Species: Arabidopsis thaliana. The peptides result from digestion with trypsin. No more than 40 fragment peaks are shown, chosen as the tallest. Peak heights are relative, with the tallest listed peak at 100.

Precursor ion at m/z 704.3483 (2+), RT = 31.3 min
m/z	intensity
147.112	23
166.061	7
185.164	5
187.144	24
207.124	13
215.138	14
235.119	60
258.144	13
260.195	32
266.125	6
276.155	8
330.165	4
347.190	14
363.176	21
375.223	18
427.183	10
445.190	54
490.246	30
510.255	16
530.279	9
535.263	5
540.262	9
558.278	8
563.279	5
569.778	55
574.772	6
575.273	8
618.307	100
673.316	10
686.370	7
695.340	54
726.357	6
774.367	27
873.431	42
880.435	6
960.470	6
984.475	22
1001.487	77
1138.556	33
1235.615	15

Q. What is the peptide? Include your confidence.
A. ATPHQVTYYAEK
Probability correct: 99%

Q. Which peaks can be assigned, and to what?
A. 147.112: y(1); 276.155: y(2); 347.190: y(3); 510.255: y(4); 673.316: y(5); 774.367: y(6); 873.431: y(7); 1001.487: y(8); 1138.556: y(9); 569.778: y(9)²⁺; 1235.615: y(10); 618.307: y(10)²⁺; 535.263: b(5); 258.144: y(2)-H2O; 330.165: y(3)-NH3; 984.475: y(8)-NH3; 880.435: b(8)-H2O; 695.340: parent-H2O²⁺; 207.124: PH-CO internal; 235.119: PH internal; 266.125: HQ internal; 363.176: PHQ internal; 726.357: PHQVTY internal